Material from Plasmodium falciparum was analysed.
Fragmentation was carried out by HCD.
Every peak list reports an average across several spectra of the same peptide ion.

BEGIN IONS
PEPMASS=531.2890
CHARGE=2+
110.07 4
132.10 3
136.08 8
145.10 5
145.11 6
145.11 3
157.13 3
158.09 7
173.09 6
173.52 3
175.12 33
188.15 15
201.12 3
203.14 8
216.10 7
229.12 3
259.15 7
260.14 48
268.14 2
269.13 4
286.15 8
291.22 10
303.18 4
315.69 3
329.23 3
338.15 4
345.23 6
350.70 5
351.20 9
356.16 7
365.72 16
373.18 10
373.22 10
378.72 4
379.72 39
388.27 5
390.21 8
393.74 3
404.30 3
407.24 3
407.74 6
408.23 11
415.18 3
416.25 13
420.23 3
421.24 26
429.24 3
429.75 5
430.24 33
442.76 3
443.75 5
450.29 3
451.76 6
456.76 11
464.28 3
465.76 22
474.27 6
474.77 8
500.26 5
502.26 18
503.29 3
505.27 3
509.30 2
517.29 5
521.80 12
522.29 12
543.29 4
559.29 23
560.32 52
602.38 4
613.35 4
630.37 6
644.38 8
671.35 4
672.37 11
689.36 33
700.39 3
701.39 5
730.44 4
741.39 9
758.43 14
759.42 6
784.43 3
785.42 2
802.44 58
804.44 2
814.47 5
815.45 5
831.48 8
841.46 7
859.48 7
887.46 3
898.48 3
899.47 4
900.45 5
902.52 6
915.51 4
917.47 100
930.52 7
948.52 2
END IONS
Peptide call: [+144.1021]-DLEGLSQR
P(correct): 0.99
Elemental formula: C41[13C]3H76N13[15N]O16
Theoretical neutral mass: 1060.5635 Da
Explained intensity: 40%
Bond coverage: 7 of 7
Labelled peaks: 175.12: y1 +R; 303.18: y2 +Q; 390.21: y3 +S; 503.29: y4 +L; 560.32: y5 +G; 689.36: y6 +E; 802.44: y7 +L; 260.14: b1 +[+144.1021]-D; 373.22: b2 +L; 502.26: b3 +E; 559.29: b4 +G; 672.37: b5 +L; 887.46: b7 +SQ; 158.09: y1-NH3; 286.15: y2-NH3; 373.18: y3-NH3; 543.29: y5-NH3; 671.35: y6-H2O; 784.43: y7-H2O; 785.42: y7-NH3; 741.39: b6-H2O; 345.23: a2; 474.27: a3; 644.38: a5; 859.48: a7; 522.29: parent-H2O++; 145.11: intact tag